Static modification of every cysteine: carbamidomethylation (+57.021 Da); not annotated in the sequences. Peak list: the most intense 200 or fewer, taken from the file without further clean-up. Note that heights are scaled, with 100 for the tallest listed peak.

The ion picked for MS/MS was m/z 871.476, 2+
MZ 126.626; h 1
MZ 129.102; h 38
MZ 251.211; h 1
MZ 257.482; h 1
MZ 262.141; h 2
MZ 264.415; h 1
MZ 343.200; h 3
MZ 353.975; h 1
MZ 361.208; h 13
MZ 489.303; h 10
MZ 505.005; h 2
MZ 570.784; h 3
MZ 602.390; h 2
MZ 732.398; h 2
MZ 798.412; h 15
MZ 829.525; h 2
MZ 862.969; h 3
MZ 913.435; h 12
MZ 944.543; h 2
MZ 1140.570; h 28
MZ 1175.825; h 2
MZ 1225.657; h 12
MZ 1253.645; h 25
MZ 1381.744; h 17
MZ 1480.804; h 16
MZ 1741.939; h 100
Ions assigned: 129.102 [y1-18]; 262.141 [y2]; 343.200 [y3-18]; 361.208 [y3]; 489.303 [y4]; 570.784 [b10^2+]; 602.390 [y5]; 732.398 [b13-17^2+]; 798.412 [b7]; 829.525 [y7]; 862.969 [prec-17^2+]; 913.435 [b8]; 944.543 [y8]; 1140.570 [b10]; 1225.657 [a11]; 1253.645 [b11]; 1381.744 [b12]; 1480.804 [b13]; 1741.939 [prec]
Peptide call: ALDRLNDDLNIKVDK, probability 90%
Mods: none
Theoretical neutral mass: 1740.9370 Da
Share of listed intensity explained: 96%
Bond coverage: 6 of 14
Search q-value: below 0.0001
Source protein: Putative CRISPR-associated exonuclease, Cas4 family (NVIE_027860, A0A060HNL8)
Species: Nitrososphaera viennensis
Observed mass: 1740.937 Da

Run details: The specimen is from Nitrososphaera viennensis EN76. The sample: strain: EN76; material: cells; treatment: copper limitation (TETA chelator); time: 13 days; extract: TRIzol protein extract. Peptides were generated by digestion with trypsin. Tandem mass spectra were obtained on Q Exactive Plus. Charge deconvolution was applied to those fragments whose charge was readable.